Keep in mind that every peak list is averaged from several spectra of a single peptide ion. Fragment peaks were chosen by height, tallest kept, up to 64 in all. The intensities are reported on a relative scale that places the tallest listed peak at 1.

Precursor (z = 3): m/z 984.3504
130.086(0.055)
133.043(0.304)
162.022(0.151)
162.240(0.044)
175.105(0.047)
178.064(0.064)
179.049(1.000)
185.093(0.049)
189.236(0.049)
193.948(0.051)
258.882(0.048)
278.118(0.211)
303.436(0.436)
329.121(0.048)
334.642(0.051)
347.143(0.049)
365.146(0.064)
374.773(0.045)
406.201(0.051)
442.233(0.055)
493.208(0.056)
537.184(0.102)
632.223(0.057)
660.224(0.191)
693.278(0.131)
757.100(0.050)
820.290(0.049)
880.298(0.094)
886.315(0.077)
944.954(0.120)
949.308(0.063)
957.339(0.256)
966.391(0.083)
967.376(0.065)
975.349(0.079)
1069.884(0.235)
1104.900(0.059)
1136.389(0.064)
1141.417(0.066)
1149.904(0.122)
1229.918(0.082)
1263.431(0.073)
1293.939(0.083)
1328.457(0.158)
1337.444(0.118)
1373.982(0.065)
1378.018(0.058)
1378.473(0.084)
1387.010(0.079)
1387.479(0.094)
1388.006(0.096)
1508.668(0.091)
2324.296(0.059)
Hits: {"TTC(cam)C(cam)HPSC(cam)C(cam)VSSC(cam)C(cam)RPQC(cam)C(cam)QSVC(cam)": "90%"}
Mods: carbamidomethylation on C3, carbamidomethylation on C4, carbamidomethylation on C8, carbamidomethylation on C9, carbamidomethylation on C13, carbamidomethylation on C14, carbamidomethylation on C18, carbamidomethylation on C19 and carbamidomethylation on C23
Formula: C107H175N39O41S9
Calculated monoisotopic mass: 2950.0294 Da
Cleavages seen: 9 of 22
Fragment matches: {"133.043": "imm C(cam)", "175.105": "a2+", "179.049": "y1+", "185.093": "b2-H2O+", "278.118": "y2+", "347.143": "y3-H2O+", "365.146": "y3+", "493.208": "y4+", "632.223": "b10++", "660.224": "b5+", "957.339": "b15++", "1069.884": "b17++", "1141.417": "b18-NH3++", "1149.904": "b18++", "1229.918": "b19++", "1263.431": "b10+", "1293.939": "b20++", "1328.457": "b21-H2O++", "1337.444": "b21++", "1378.018": "b22-H2O++", "1378.473": "b22-NH3++", "1387.010": "b22++"}

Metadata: Sample from Escherichia coli. These are HCD spectra.